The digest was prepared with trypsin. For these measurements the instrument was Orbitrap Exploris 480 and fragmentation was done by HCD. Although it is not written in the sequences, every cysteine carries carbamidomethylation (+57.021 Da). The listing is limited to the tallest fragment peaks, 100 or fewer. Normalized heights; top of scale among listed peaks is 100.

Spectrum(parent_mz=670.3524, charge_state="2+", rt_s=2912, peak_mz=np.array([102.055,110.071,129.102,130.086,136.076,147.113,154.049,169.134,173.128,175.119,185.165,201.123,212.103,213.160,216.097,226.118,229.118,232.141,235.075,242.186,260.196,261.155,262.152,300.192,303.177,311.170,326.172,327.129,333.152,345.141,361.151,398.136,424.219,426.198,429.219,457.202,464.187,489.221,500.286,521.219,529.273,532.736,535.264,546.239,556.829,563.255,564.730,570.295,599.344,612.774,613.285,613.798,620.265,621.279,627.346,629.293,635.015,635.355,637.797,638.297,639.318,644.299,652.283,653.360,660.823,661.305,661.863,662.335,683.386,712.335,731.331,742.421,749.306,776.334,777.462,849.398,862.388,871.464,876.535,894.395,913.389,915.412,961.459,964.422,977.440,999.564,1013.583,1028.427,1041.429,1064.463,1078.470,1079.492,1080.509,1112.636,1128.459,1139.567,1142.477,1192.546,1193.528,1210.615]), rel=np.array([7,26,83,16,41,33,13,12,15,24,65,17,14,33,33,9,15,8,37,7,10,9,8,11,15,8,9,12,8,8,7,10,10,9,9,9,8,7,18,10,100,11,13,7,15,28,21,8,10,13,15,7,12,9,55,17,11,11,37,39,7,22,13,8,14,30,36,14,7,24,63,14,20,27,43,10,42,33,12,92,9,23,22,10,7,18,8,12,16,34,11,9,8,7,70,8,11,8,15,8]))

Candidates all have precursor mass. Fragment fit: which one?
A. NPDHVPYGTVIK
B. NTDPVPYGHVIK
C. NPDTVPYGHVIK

A
Ion types: b and y; matched: 9 for A, 4 for B and 6 for C.

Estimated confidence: near certain, 99%
Labelled peaks:
| m/z | ion |
|---|---|
| 147.113 | y(1) |
| 260.196 | y(2) |
| 777.462 | y(7) |
| 1013.583 | y(9) |
| 212.103 | b(2) |
| 327.129 | b(3) |
| 464.187 | b(4) |
| 563.255 | b(5) |
| 1080.509 | b(10) |
| 129.102 | y(1)-H2O |
| 130.086 | y(1)-NH3 |
| 242.186 | y(2)-H2O |
| 546.239 | b(5)-NH3 |
| 862.388 | b(8)-H2O |
| 964.422 | b(9)-NH3 |
| 535.264 | a(5) |
| 110.071 | imm H |
| 136.076 | imm Y |
Likely interfering peptide: VLSM(ox)YSDPEQR, charge 2, m/z 670.81; its peaks: y(1) 175.119, b(2) 213.160, b(3) 300.192, y(2) 303.177, y(4) 529.273, y(5) 644.299, y(6) 731.331, y(7) 894.395, y(8) 1041.429, y(9) 1128.459